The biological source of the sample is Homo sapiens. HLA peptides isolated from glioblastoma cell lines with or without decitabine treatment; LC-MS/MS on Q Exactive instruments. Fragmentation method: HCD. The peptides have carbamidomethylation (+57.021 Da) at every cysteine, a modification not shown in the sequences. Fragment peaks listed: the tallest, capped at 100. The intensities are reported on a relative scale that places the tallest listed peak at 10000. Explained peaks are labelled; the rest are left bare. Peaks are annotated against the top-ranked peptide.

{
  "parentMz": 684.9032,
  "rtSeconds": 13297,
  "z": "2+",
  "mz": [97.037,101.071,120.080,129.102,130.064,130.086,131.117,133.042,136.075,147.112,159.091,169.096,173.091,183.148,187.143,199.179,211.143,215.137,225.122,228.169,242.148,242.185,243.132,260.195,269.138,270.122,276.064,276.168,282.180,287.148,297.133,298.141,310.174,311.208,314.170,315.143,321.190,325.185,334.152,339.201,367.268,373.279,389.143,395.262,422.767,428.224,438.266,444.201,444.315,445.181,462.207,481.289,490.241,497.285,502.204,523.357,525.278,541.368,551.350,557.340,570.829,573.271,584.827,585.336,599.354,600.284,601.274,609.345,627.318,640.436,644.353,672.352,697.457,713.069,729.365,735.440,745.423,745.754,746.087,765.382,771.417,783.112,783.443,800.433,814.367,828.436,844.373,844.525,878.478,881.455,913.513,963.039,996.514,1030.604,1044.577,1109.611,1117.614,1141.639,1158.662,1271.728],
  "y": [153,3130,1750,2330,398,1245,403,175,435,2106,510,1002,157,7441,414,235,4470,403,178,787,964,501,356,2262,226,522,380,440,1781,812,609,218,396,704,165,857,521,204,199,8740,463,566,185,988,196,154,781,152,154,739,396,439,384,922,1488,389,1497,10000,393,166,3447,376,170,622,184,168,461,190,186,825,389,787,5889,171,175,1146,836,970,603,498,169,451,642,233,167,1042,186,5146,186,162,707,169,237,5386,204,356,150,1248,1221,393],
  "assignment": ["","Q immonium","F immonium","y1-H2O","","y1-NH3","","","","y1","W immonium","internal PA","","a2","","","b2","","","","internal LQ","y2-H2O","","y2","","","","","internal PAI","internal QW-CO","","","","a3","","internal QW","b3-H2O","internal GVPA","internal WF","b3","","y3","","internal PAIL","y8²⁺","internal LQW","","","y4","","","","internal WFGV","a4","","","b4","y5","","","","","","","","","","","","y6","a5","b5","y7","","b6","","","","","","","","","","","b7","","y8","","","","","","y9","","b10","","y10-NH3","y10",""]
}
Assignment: PLQWFGVPAILK
Reliability: 99%
Modified residues: none
Elemental formula: C69H105N15O14
Theoretical neutral mass: 1367.7965 Da
Matched intensity: 75%
Bond coverage: 10 of 11
Species: Homo sapiens
Neutral mass: 1367.792 Da